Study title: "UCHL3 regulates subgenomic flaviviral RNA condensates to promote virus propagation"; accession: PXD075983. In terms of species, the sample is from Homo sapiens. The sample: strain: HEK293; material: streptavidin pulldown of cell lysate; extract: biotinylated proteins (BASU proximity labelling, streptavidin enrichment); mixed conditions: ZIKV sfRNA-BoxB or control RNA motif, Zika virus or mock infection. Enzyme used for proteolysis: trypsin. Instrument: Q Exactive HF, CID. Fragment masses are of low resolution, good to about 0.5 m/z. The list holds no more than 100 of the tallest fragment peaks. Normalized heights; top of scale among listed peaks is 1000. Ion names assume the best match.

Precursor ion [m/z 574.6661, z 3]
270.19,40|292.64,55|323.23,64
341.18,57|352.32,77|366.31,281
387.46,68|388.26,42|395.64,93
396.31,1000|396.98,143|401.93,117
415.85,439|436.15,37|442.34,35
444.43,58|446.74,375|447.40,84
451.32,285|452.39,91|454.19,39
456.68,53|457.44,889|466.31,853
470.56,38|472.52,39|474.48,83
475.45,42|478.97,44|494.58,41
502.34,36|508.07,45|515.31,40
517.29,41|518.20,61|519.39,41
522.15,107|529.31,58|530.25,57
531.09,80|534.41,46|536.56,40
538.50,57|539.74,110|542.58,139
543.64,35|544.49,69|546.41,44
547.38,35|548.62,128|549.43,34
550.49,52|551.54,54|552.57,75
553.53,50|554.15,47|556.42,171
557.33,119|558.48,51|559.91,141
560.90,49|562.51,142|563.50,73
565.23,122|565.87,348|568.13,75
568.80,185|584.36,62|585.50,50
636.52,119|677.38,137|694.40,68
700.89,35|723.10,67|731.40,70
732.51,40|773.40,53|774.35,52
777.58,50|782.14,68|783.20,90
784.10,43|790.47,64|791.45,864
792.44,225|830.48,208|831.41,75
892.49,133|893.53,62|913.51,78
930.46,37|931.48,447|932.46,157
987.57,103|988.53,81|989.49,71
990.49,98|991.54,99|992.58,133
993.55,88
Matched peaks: 366.31: b4^2, 396.31: y4^2, 415.85: b5^2, 442.34: b1, 446.74: y5^2, 451.32: y1, 452.39: y1 iso1, 457.44: b6-H2O^2, 466.31: b6^2, 556.42: a3, 568.80: precursor-H2O^3, 584.36: b3, 636.52: b9^2, 677.38: y3-NH3, 694.40: y3, 731.40: b4, 732.51: b4 iso1, 773.40: y4-H2O, 791.45: y4, 792.44: y4 iso1, 830.48: b5, 831.41: b5 iso1, 892.49: y5, 893.53: y5 iso1, 931.48: b6, 932.46: b6 iso1, 991.54: y6
Best match: [TMTpro]-HAAFVTPDQK[TMTpro], very high, 99%
PTMs: a TMTpro tag on the N-terminus and a TMTpro tag on K10
Calculated mass: 1720.9757 Da
Mass error: +0.4 ppm
Backbone bonds with an ion: 7 of 9
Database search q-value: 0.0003
From protein: Myb-related protein B (MYBL2, P10244)
Taxon: Homo sapiens
Measured neutral mass: 1720.976 Da
Order not shown by the fragments: D8-Q9